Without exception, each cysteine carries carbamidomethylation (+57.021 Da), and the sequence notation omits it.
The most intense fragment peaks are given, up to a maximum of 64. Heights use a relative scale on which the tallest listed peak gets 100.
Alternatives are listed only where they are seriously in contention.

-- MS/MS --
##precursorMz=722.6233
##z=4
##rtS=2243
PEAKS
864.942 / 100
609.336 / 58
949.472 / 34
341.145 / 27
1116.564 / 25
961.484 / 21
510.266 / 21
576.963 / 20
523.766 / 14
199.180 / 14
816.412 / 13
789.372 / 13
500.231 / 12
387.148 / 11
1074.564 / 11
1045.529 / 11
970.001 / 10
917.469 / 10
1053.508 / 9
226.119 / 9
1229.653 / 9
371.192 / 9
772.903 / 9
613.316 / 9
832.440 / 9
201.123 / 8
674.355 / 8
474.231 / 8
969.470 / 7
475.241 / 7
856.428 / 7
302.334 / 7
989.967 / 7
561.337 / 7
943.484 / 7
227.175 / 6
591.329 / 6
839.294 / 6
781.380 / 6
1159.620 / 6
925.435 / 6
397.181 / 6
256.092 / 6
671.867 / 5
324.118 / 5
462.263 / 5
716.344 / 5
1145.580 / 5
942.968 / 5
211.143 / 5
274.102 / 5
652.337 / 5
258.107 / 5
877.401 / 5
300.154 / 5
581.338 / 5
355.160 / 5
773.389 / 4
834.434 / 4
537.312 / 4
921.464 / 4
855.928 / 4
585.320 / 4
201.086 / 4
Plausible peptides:
1) TASHIVPQDPLPSSDLIAQKDQEIER 0.99
Formula: C124H203N35O44; Calculated mass: 2886.4723 Da; Explained intensity: 75%; Cleavages seen: 15 of 25; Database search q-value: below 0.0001; Neutral mass: 2886.464 Da; Stretches of unproven order: T1-H4, P7-D9, S14-D15, Q22-R26
Annotation: 674.355 is y5, 789.372 is y6, 917.469 is y7, 1045.529 is y8, 1116.564 is y9, 1229.653 is y10, 671.867 is y11^2+, 772.903 is y13^2+, 816.412 is y14^2+, 864.942 is y15^2+, 576.963 is y15^3+, 970.001 is y17^2+, 397.181 is b4, 510.266 is b5, 609.336 is b6, 949.472 is b9, 475.241 is b9^2+, 523.766 is b10^2+, 1159.620 is b11, 773.389 is b15^2+, 855.928 is y15-18^2+, 856.428 is y15-17^2+, 961.484 is y17-17^2+, 591.329 is b6-18, 581.338 is a6, 199.180 is int. LI-28, 211.143 is int. PL, 226.119 is int. PQ, 227.175 is int. LI, 258.107 is int. QE, 341.145 is int. PQD, 371.192 is int. QEI, 387.148 is int. PSSD, 500.231 is int. QEIE, 613.316 is int. PSSDLI

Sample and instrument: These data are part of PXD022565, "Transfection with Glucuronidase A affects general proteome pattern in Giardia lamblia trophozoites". The sample is from Giardia duodenalis assemblage B. Recorded for this sample: strain: WBC6; material: trophozoites; genotype: wild type (untransfected); medium: modified TYI-S-33. Proteolysis was carried out with trypsin. Fragment spectra were generated by HCD and measured on Q Exactive HF.